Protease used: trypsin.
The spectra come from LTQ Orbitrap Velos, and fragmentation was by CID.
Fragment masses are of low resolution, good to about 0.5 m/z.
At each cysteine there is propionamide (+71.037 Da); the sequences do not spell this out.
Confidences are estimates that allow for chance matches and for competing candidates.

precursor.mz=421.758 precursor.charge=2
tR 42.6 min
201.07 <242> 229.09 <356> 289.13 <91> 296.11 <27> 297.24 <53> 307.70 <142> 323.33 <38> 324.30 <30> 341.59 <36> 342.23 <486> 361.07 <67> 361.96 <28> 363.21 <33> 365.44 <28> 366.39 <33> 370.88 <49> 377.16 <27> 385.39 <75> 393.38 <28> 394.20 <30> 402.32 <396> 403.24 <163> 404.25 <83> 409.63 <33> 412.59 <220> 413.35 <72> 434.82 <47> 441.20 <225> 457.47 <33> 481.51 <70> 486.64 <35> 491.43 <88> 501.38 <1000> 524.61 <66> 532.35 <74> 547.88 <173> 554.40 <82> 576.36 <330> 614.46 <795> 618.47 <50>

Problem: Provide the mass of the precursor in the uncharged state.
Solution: Applying (m/z − 1.00728) × 2 yields 841.501 Da.

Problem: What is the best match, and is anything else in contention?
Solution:
* DLIVLNR, probable, 95%

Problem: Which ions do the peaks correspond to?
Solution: 201.07 a2 | 229.09 b2 | 289.13 y2 | 307.70 y5^2 | 342.23 b3 | 402.32 y3 | 412.59 precursor-H2O^2 | 441.20 b4 | 501.38 y4 | 554.40 b5 | 614.46 y5

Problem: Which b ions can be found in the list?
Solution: b2, b3, b4 and b5.

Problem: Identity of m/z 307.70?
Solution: m/z 307.70 corresponds to y5^2, i.e. the last 5 residues (IVLNR), charge 2+.

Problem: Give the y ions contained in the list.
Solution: y2, y3, y4 and y5.